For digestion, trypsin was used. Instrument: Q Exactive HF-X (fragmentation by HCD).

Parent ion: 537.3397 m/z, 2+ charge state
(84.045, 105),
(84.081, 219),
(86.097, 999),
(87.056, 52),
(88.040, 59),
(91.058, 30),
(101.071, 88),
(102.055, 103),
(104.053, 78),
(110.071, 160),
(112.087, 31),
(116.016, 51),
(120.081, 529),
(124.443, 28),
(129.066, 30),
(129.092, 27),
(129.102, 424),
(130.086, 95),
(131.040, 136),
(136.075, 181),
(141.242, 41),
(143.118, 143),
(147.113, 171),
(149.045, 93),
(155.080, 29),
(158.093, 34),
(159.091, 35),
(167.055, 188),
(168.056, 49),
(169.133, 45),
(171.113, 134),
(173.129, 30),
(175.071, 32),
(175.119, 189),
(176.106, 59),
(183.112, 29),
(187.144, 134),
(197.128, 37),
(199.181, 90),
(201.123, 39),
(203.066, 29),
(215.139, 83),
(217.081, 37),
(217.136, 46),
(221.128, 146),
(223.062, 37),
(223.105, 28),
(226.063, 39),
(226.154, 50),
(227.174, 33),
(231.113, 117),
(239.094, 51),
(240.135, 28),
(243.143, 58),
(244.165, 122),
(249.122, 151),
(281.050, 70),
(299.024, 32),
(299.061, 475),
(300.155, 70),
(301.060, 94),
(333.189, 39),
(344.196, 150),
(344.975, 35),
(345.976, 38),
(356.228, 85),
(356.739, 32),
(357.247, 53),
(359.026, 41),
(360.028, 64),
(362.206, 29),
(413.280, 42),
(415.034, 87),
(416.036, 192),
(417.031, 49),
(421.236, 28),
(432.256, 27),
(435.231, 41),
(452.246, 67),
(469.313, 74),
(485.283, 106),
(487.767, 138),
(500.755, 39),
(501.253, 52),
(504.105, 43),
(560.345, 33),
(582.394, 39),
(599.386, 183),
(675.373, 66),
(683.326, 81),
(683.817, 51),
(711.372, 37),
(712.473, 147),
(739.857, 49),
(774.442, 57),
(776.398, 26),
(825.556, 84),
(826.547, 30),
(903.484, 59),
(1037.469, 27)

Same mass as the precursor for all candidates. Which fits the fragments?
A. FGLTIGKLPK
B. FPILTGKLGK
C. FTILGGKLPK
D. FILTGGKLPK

C, which is FTILGGKLPK.

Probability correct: 0.99
Peak identities: 147.11: y1 +K, 244.17: y2 +P, 357.25: y3 +L, 599.39: y6 +GGK, 712.47: y7 +L, 356.74: y7++, 825.56: y8 +I, 413.28: y8++, 249.12: b2 +FT, 362.21: b3 +I, 129.10: y1-H2O, 130.09: y1-NH3, 226.15: y2-H2O, 231.11: b2-H2O, 344.20: b3-H2O, 221.13: a2, 243.14: int GGK, 356.23: int LGGK, 84.08: imm K-NH3, 86.10: imm L/I, 120.08: imm F